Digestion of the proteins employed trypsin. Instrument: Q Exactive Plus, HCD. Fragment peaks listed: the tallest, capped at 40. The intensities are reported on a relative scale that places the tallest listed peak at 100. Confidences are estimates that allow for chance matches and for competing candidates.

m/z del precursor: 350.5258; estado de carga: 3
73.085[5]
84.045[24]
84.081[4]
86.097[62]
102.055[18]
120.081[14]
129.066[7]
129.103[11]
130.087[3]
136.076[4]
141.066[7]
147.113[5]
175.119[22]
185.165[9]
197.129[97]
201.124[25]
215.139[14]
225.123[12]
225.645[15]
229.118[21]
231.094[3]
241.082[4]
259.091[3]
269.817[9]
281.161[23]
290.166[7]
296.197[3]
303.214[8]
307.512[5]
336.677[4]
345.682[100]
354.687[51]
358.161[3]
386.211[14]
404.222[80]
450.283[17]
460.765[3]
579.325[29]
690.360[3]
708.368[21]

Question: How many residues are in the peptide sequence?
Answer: 8 residues in total.

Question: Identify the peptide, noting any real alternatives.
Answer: ELVEEFKR
Conf.: 0.99
Alternatives: -

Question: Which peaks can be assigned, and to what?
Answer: 175.119 (y1); 303.214 (y2); 450.283 (y3); 225.645 (y3++); 579.325 (y4); 290.166 (y4++); 708.368 (y5); 354.687 (y5++); 404.222 (y6++); 269.817 (y6+++); 460.765 (y7++); 307.512 (y7+++); 281.161 (y4-H2O++); 690.360 (y5-H2O); 345.682 (y5-H2O++); 225.123 (b2-H2O); 102.055 (a1); 215.139 (a2); 201.124 (internal VE-CO); 229.118 (internal VE); 241.082 (internal EE-H2O); 259.091 (internal EE); 358.161 (internal VEE); 84.045 (immonium E-H2O); 84.081 (immonium K-NH3); 86.097 (immonium L/I); 120.081 (immonium F)